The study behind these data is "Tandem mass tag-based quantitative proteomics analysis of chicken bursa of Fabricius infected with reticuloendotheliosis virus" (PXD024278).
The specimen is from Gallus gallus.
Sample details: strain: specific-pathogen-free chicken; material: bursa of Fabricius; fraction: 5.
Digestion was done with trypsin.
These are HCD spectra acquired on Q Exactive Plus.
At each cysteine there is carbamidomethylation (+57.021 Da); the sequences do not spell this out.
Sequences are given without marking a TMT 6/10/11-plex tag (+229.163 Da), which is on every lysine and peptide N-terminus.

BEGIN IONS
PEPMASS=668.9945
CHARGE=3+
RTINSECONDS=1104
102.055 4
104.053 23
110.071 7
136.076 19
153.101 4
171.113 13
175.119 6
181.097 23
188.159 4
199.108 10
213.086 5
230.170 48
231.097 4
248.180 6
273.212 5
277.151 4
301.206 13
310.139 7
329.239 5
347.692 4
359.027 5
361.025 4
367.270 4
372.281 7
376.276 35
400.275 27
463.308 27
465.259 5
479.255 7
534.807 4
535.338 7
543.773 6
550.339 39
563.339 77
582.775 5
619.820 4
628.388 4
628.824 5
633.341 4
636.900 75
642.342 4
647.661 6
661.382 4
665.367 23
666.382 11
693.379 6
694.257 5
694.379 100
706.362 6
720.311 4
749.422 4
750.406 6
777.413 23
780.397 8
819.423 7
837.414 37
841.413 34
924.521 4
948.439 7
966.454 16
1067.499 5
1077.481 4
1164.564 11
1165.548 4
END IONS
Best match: AVYMM[Oxidation]PTEGDDSSK, 99%
Calculated monoisotopic mass: 2003.9586 Da
Precursor error: +1.5 ppm
Intensity explained: 74%
Bond coverage: 13 of 13
From protein: Ubiquitin carboxyl-terminal hydrolase 7 (USP7, Q6U7I1)
Measured neutral mass: 2003.962 Da
Order taken from the database: none
Fragment ions:
mz,ion
102.06,E immonium
104.05,M immonium
136.08,Y immonium
171.11,int PT-CO
181.10,int PT-H2O
199.11,int PT
213.09,int TE-H2O
230.17,cleaved tag
231.10,int TE
273.21,a1
301.21,b1
372.28,a2
376.28,y1
400.28,b2
463.31,y2
535.34,a3
550.34,y3
563.34,b3
582.78,y9(2+)
647.66,precursor-CH4SO(3+)
665.37,y4
666.38,a4
694.38,b4
777.41,b5-CH4SO
780.40,y5
837.41,y6
841.41,b5
948.44,y7-H2O
966.45,y7
1067.50,y8
1164.56,y9